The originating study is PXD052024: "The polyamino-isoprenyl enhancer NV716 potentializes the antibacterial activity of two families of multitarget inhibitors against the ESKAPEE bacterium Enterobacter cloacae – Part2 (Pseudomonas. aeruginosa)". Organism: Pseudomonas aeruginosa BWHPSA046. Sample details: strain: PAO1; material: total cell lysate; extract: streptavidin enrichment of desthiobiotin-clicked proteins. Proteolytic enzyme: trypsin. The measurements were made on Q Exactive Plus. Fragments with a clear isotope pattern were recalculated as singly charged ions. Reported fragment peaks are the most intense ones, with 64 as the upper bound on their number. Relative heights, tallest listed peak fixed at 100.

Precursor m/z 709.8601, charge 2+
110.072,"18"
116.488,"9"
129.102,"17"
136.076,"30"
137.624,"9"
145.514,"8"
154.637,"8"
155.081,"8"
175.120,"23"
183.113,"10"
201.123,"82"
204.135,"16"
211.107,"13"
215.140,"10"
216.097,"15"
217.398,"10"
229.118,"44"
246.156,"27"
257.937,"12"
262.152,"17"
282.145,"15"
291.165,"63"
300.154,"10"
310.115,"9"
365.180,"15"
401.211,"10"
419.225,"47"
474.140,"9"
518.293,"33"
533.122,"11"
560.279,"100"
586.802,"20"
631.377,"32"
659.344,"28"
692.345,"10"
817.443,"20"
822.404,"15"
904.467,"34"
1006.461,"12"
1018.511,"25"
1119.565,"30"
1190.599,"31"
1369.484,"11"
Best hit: EVATNSE(cam)LVQSGK - 90%
PTMs: carbamidomethylation on E7
Formula: C58H99N17O24
Monoisotopic mass: 1417.7049 Da
Precursor mass error: +0.5 ppm
Share of listed intensity explained: 66%
Bonds covered: 10 of 12
Neutral mass: 1417.706 Da
Assigned peaks: 560.279 (y10++), 201.123 (a2), 291.165 (y3), 419.225 (y4), 229.118 (b2), 904.467 (y8), 518.293 (y5), 631.377 (y6), 1190.599 (y11), 1119.565 (y10), 1018.511 (y9), 586.802 (y11-H2O++), 817.443 (y7), 129.102 (y1-H2O), 204.135 (y2), 282.145 (b3-H2O), 216.097 (int. TN), 211.107 (b2-H2O), 300.154 (b3)